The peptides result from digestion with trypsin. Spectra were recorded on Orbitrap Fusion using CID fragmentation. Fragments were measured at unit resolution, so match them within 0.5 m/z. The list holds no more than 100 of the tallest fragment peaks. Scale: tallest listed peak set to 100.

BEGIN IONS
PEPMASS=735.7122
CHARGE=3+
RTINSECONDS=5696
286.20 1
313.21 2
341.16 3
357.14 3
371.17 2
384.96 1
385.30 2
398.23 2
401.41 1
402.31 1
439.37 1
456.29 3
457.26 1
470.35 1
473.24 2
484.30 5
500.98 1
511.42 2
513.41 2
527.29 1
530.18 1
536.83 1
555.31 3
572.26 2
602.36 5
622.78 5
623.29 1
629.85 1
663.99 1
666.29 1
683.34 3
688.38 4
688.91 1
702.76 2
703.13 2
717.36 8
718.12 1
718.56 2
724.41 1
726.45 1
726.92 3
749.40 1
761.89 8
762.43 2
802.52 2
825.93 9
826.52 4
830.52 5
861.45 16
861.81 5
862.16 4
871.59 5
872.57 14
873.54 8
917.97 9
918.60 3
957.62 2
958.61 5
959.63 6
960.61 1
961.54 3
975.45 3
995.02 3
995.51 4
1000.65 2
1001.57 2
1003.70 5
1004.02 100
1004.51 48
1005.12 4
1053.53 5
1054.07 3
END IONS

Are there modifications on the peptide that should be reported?
Nope.

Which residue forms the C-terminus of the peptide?
Arginine (R)

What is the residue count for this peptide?
20 amino acid residues.

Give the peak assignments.
602.36: y5, 717.36: y6, 958.61: y8, 572.26: y10++, 622.78: y11++, 761.89: y13++, 825.93: y14++, 861.45: y15++, 917.97: y16++, 975.45: y17++, 1004.02: y18++, 1053.53: y19++, 371.17: b4, 484.30: b5, 555.31: b6, 683.34: b7, 961.54: b9, 385.30: y3-NH3

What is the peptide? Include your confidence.
VVGDLAQFMTANKLDEAQVR (near certain)

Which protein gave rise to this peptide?
Pyruvate carboxylase (AB1Y20_000691, A0AB34K658), residues 928 to 947.

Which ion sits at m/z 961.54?
Ion b9 is the peak at m/z 961.54: the first 9 residues (VVGDLAQFM), charge 1+.

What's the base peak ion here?
The annotation at m/z 1004.02 is y18++, which stands for the last 18 residues (GDLAQFMTANKLDEAQVR), charge 2+.